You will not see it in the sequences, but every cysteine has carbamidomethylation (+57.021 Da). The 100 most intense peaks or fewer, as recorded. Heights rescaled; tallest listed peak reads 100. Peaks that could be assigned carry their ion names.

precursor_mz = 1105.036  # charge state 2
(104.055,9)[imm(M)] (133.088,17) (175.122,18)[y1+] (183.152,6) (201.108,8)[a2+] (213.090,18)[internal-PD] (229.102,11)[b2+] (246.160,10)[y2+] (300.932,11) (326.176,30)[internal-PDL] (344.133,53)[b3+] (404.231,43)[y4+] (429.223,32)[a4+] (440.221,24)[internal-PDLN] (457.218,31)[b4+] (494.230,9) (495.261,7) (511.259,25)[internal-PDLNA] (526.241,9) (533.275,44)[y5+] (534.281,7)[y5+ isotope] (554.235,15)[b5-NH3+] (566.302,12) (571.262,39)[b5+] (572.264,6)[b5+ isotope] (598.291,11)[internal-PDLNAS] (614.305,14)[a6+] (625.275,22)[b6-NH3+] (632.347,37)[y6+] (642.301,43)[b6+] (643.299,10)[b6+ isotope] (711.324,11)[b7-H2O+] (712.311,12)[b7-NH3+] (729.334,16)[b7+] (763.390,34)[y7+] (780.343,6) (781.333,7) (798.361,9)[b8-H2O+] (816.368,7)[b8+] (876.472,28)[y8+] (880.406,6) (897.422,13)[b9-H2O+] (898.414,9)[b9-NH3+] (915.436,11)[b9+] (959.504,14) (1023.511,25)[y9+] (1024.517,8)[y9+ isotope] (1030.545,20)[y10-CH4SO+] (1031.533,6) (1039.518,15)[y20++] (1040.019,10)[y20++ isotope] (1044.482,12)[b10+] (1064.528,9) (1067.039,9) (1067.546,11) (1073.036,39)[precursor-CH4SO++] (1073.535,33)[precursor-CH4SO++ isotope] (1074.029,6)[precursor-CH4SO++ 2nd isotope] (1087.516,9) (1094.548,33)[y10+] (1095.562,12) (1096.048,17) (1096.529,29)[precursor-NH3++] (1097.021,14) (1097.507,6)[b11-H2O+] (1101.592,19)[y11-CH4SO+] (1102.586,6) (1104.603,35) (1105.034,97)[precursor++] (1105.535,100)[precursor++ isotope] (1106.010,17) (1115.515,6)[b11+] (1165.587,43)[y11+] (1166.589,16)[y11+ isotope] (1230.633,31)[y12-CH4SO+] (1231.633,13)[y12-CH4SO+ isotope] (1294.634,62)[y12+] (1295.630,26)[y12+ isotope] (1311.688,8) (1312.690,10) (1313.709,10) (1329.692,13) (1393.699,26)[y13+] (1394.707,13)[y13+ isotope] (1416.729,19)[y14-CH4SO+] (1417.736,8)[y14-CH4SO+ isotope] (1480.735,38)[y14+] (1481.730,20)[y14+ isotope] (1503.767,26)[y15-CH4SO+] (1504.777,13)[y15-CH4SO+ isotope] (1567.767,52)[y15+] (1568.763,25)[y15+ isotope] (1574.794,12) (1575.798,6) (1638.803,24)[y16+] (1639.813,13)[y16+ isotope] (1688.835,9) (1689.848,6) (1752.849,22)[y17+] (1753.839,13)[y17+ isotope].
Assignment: MPDLNASSVEAAM(+15.99)LMVEGTAR
Reliability: high, 99%
Mods: oxidation on M13 | Formula: C90H153N25O33S3 | Calculated monoisotopic mass: 2208.0225 Da | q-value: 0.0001 | Protein match: Large ribosomal subunit protein uL11 (rplK, A0A1D2L494) | Residues: 113-133 | Protein's organism: Brochothrix thermosphacta | Neutral mass: 2208.057 Da | Residues whose order the peaks leave open: G18-T19

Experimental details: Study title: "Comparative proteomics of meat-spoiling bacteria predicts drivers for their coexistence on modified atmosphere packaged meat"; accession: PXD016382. The sample: material: bacterial cells; medium: meat simulation medium; time: exponential growth phase. Proteins were proteolysed with trypsin. Mass spectrometer: Q Exactive HF-X. Fragmentation method: HCD.